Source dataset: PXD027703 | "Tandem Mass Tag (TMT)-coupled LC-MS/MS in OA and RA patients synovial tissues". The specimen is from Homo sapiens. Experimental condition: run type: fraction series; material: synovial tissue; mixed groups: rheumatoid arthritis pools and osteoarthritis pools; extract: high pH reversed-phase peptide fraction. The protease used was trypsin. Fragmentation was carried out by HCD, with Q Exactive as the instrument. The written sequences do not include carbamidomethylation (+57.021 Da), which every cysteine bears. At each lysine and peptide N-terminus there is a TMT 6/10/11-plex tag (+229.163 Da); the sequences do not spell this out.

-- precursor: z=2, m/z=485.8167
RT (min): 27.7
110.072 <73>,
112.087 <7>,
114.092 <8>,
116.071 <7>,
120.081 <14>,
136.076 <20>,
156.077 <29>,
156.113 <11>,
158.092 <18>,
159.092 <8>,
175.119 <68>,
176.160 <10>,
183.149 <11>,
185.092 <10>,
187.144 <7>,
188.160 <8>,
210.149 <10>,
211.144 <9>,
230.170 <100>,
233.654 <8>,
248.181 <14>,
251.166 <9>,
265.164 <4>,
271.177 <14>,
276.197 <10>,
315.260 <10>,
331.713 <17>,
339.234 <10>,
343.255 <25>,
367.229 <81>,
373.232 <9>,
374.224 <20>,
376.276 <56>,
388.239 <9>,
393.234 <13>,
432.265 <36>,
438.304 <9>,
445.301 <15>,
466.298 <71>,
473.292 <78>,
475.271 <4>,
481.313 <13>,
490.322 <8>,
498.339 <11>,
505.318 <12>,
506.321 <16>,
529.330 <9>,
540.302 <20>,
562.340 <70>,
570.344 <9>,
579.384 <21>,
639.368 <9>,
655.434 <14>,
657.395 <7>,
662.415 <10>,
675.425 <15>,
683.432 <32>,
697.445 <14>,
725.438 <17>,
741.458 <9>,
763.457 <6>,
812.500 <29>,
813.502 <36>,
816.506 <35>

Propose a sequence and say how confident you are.
GSVPILR (0.90)

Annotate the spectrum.
112.09 is imm(R-NH3) | 158.09 is y1-NH3 | 175.12 is y1 | 230.17 is tag ion | 271.18 is y2-NH3 | 374.22 is b2 | 445.30 is a3 | 473.29 is b3 | 481.31 is y4-NH3 | 498.34 is y4 | 570.34 is b4 | 655.43 is a5 | 683.43 is b5